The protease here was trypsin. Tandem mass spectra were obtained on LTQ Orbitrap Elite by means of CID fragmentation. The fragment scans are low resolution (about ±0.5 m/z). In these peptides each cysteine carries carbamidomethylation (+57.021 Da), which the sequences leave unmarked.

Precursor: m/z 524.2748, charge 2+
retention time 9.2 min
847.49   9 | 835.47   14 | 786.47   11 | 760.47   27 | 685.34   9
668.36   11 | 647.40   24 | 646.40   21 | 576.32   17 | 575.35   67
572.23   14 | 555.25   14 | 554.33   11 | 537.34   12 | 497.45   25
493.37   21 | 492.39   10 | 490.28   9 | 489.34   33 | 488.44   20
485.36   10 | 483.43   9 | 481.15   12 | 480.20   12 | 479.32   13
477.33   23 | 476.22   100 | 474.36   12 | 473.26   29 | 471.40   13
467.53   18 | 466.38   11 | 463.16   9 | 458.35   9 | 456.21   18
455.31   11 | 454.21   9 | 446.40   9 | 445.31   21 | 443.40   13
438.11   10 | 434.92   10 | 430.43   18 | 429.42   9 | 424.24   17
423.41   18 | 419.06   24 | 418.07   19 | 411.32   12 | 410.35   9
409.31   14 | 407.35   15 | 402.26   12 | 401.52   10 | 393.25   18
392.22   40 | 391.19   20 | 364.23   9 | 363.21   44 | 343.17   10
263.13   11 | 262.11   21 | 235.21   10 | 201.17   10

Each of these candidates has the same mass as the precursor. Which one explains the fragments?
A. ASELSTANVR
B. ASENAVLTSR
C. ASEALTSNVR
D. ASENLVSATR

(B)

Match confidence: almost certain, 99%
Fragment annotation: {"262.11": "y2", "363.21": "y3", "364.23": "y3 isotope", "402.26": "b4", "456.21": "b5-NH3", "473.26": "b5", "474.36": "b5 isotope", "476.22": "y4", "477.33": "y4 isotope", "555.25": "b6-NH3", "572.23": "b6", "575.35": "y5", "576.32": "y5 isotope", "646.40": "y6", "668.36": "b7-NH3", "685.34": "b7", "760.47": "y7", "786.47": "b8"}